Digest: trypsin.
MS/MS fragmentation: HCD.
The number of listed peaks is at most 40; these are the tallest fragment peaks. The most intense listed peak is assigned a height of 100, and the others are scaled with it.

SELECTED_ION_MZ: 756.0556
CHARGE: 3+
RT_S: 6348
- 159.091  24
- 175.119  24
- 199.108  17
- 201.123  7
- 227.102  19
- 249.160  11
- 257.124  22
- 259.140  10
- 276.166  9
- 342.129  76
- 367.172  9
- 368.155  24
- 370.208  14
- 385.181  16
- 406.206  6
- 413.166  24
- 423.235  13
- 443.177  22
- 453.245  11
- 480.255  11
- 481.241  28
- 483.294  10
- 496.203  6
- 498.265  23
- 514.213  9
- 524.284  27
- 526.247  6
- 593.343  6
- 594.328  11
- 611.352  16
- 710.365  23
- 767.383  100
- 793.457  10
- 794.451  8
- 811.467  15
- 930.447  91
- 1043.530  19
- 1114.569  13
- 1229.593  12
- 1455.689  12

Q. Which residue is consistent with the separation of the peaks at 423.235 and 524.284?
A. A difference of 101.049 is observed; it matches threonine (T), residue mass 101.048.

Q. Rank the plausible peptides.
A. {"QGAQIIVTPEDALYGWTFTR": "firm, 99%"}

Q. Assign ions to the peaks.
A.
159.091: imm W
175.119: y1
199.108: internal TP
201.123: internal VT
227.102: internal PE
257.124: b3
259.140: y2-NH3
276.166: y2
342.129: internal PED
367.172: b4-H2O
368.155: b4-NH3
370.208: internal GAQI
385.181: b4
406.206: y3-NH3
413.166: internal PEDA
423.235: y3
443.177: internal TPED
480.255: b5-H2O
481.241: b5-NH3
498.265: b5
524.284: y4
526.247: internal PEDAL
593.343: b6-H2O
594.328: b6-NH3
611.352: b6
710.365: y5
767.383: y6
793.457: b8-H2O
811.467: b8
930.447: y7
1043.530: y8
1114.569: y9
1229.593: y10
1455.689: y12

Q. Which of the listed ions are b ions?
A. b3, b4, b5, b6 and b8.